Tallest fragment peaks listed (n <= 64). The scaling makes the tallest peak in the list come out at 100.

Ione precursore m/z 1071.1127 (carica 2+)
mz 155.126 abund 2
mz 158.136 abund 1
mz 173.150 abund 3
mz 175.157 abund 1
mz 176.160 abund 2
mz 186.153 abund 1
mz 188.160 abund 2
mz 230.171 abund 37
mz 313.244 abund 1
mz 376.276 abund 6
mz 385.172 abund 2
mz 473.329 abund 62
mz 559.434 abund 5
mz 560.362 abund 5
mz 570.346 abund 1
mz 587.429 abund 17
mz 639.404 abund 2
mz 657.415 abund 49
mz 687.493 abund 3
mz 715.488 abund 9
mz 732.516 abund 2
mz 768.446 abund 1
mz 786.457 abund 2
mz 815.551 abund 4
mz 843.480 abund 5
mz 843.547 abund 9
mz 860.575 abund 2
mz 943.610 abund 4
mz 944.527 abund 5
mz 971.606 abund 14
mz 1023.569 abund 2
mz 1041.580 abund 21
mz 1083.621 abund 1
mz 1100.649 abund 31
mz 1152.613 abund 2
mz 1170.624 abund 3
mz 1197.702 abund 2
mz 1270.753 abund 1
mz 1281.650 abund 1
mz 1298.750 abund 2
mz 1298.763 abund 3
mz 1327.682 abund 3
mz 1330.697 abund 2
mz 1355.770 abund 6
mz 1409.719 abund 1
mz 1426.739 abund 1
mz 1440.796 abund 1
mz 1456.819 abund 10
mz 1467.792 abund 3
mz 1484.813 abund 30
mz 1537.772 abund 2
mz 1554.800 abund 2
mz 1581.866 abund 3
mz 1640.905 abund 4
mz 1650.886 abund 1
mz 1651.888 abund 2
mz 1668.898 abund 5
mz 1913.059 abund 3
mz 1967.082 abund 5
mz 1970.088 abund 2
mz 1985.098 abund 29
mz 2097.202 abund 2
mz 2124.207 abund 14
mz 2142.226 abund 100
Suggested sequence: [TMT6plex]-K[TMT6plex]QQQEPTGEPSPK[TMT6plex]
Estimated confidence: confident
PTMs: a TMT 6/10/11-plex tag on the N-terminus, a TMT 6/10/11-plex tag on K1 and a TMT 6/10/11-plex tag on K13
Chemical formula: C85[13C]12H160N21[15N]3O29
Calculated monoisotopic mass: 2140.2097 Da
Precursor error: +0.6 ppm
Backbone bonds with an ion: 12 of 12
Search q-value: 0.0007
Species: Homo sapiens
Precursor neutral mass: 2140.211 Da
Order not shown by the fragments: none
What each peak is:
whole tag	230.171
y1	376.276
int(EPTG)	385.172
y2	473.329
a1	559.434
y3	560.362
b1	587.429
y4-H2O	639.404
y4	657.415
a2	687.493
b2	715.488
y5-H2O	768.446
y5	786.457
a3	815.551
y6	843.480
b3	843.547
a4	943.610
y7	944.527
b4	971.606
y8-H2O	1023.569
y8	1041.580
b5-NH3	1083.621
b5	1100.649
y9-H2O	1152.613
y9	1170.624
b6	1197.702
a7	1270.753
y10-NH3	1281.650
b7	1298.750
b8	1355.770
y11-NH3	1409.719
y11	1426.739
a9	1456.819
b9-NH3	1467.792
b9	1484.813
y12-NH3	1537.772
y12	1554.800
b10	1581.866
a11	1640.905
b11-H2O	1650.886
b11-H2O isotope	1651.888
b11	1668.898

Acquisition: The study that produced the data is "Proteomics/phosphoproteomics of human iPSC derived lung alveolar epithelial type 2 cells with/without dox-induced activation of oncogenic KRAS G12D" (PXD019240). The sample is from Homo sapiens. Conditions of this sample: strain: iPSC line with NKX2-1 GFP and SFTPC tdTomato reporters; material: iPSC-derived alveolar epithelial type 2 cells; genotype: doxycycline-inducible KRAS G12D in AAVS1; extract: whole proteome; tmt mix: doxycycline vs vehicle. Digestion enzyme: trypsin. Mass spectrometer: Q Exactive HF-X. Processing: isotope clusters collapsed and converted to charge 1; other peaks left as measured.